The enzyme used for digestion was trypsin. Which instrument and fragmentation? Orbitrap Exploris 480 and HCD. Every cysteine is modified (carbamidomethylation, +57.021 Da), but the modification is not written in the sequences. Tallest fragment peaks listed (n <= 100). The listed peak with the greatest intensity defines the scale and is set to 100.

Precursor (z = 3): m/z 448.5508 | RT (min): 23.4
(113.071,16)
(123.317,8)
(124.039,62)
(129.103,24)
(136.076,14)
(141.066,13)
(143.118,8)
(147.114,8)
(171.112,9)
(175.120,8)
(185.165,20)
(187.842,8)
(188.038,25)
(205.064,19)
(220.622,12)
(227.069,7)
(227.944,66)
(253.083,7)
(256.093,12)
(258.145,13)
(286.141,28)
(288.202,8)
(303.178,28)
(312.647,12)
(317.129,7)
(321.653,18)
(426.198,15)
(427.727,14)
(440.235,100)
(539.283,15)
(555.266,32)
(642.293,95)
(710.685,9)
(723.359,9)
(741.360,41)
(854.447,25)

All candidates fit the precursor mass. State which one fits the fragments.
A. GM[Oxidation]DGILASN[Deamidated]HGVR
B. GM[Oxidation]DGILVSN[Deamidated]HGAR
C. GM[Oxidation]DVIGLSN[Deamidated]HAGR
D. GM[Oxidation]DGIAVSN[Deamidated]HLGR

B, namely GM[Oxidation]DGILVSN[Deamidated]HGAR. Matched b and y ion counts: 5 for A, 11 for B, 8 for C and 4 for D.

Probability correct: 0.99
Assigned peaks: 141.066 b2-CH4SO; 143.118 internal GI-CO; 171.112 internal GI; 175.120 y1; 205.064 b2; 220.622 y4 2+; 256.093 b3-CH4SO; 286.141 internal DGI; 303.178 y3; 312.647 y6-H2O 2+; 321.653 y6 2+; 426.198 b5-CH4SO; 427.727 y8 2+; 440.235 y4; 539.283 b6-CH4SO; 555.266 y5; 642.293 y6; 723.359 y7-H2O; 741.360 y7; 854.447 y8